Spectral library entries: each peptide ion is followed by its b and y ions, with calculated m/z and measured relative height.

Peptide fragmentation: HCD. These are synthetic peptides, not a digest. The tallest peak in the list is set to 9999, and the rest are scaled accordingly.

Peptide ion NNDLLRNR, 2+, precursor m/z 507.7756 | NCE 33
175.119 (2712) y1
229.093 (1752) b2
279.677 (323) y4^2
289.162 (1659) y2
336.219 (9999) y5^2
344.120 (1885) b3
393.733 (1031) y6^2
445.263 (235) y3
450.754 (1228) y7^2
457.204 (503) b4
558.347 (390) y4
570.288 (65) b5
671.431 (304) y5
726.389 (763) b6
786.458 (330) y6
840.432 (796) b7
900.501 (62) y7

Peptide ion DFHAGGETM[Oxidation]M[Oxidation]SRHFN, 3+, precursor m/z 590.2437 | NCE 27
133.061 (2422) y1
263.103 (1368) b2
280.129 (2626) y2
400.162 (8994) b3
404.182 (427) y6^2
417.188 (526) y3
471.199 (3182) b4
477.700 (477) y7^2
481.687 (223) b9^2
528.220 (2145) b5
528.224 (2145) y8^2
573.289 (621) y4
585.242 (3830) b6
592.745 (363) y9^2
621.255 (1206) y10^2
649.766 (6249) y11^2
660.321 (1236) y5
676.772 (2857) b12^2
685.285 (9999) y12^2
714.284 (1201) b7
745.301 (5447) b13^2
753.814 (2407) y13^2
807.357 (718) y6
815.332 (574) b8
818.835 (365) b14^2

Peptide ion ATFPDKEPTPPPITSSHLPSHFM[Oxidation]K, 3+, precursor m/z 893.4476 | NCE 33
147.113 (637) y1
173.092 (1640) b2
294.148 (2688) y2
320.160 (292) b3
441.217 (2751) y3
494.243 (365) b9^2
506.755 (464) y8^2
542.769 (511) b10^2
550.271 (376) y9^2
578.276 (1247) y4
591.295 (733) b11^2
644.311 (1090) y11^2
660.335 (885) b6
665.308 (781) y5
749.380 (1203) y13^2
762.360 (8925) y6
789.378 (5712) b7
797.906 (3774) y14^2
846.432 (9999) y15^2
875.444 (2746) y7
886.430 (423) b8
896.956 (532) y16^2
945.483 (1202) y17^2
958.991 (522) b18^2
987.478 (4658) b9
1012.503 (1064) y8
1099.535 (648) y9
1180.091 (487) y21^2
1186.567 (795) y10
1287.615 (1516) y11
1400.699 (381) y12
1497.752 (1694) y13
1594.805 (1477) y14
1691.857 (406) y15

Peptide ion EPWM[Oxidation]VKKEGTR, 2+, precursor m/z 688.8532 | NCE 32
175.119 (3103) y1
333.188 (4951) y3
462.231 (3476) y4
482.766 (1339) y8^2
575.805 (4428) y9^2
590.326 (6127) y5
624.332 (7821) y10^2
718.421 (9999) y6
817.489 (5502) y7
964.524 (1766) y8
1150.604 (1198) y9

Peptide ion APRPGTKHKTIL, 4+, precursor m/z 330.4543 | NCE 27
132.102 (3523) y1
163.103 (90) b3^2
245.186 (431) y2
306.197 (1537) y5^2
325.195 (194) b9^3
325.198 (194) b3
332.206 (278) y9^3
358.877 (221) b10^3
370.245 (115) y6^2
396.572 (381) b11^3
416.591 (9999) y11^3
474.329 (522) y4
479.272 (154) b5
487.288 (386) b9^2
497.806 (488) y9^2
537.812 (424) b10^2
580.320 (190) b6
611.388 (1252) y5
708.415 (130) b7
845.474 (235) b8

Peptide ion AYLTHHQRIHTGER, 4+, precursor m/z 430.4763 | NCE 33
175.119 (2213) y1
181.095 (244) y3^2
235.108 (884) b2
290.163 (116) y7^3
300.148 (266) y5^2
361.183 (553) y3
362.182 (105) b6^2
378.536 (1007) y9^3
424.222 (4585) y10^3
434.741 (542) y7^2
457.904 (2912) y11^3
462.231 (1026) y4
495.599 (2927) y12^3
498.770 (3166) y8^2
504.262 (110) b8^2
549.954 (1248) y13^3
567.300 (9999) y9^2
599.290 (846) y5
635.829 (3149) y10^2
686.353 (3249) y11^2
712.374 (475) y6
742.895 (415) y12^2

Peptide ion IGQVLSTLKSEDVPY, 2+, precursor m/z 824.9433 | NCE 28
171.113 (54) b2
182.081 (58) y1
279.134 (9999) y2
299.171 (853) b3
378.202 (141) y3
398.240 (535) b4
511.324 (326) b5
578.832 (15) b11^2
598.356 (80) b6
636.346 (409) b12^2
685.880 (42) b13^2
699.404 (188) b7
734.406 (42) b14^2
812.488 (250) b8
837.399 (125) y7
940.583 (83) b9
950.483 (68) y8
1027.615 (54) b10
1051.531 (101) y9
1138.563 (290) y10
1156.657 (109) b11
1251.647 (195) y11
1271.684 (502) b12
1350.715 (74) y12
1370.753 (1698) b13